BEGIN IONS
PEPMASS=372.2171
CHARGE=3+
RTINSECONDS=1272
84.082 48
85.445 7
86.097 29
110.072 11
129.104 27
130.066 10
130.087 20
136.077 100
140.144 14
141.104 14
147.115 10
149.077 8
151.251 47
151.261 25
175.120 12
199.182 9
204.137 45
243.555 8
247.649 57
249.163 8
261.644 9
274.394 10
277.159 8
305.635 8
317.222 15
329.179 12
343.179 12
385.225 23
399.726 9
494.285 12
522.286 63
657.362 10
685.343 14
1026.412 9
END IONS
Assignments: imm K-NH3 at 84.082 | imm L/I at 86.097 | imm H at 110.072 | y1-H2O at 129.104 | y1-NH3 at 130.087 | imm Y at 136.077 | y1 at 147.115 | y2 at 204.137 | int YL-CO at 249.163 | b4²⁺ at 261.644 | int YL at 277.159 | y3 at 317.222 | b5²⁺ at 343.179 | b3 at 385.225 | b4 at 522.286 | b5 at 685.343
Best hit: LRDHYLLGK (99%)
Elemental formula: C51H83N15O13; Theoretical neutral mass: 1113.6295 Da; Mass error: -0.0 ppm; Order not shown by the fragments: L1-D3

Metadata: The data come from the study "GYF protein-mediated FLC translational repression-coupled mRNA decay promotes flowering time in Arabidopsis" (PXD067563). In terms of species, the sample is from Arabidopsis thaliana. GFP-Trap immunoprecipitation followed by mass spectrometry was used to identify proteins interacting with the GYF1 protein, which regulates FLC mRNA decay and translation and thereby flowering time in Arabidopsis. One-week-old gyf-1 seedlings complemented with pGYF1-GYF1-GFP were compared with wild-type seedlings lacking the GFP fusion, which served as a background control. Peptides were generated by digestion with trypsin. The measurements used Orbitrap Eclipse as the mass spectrometer and HCD for fragmentation.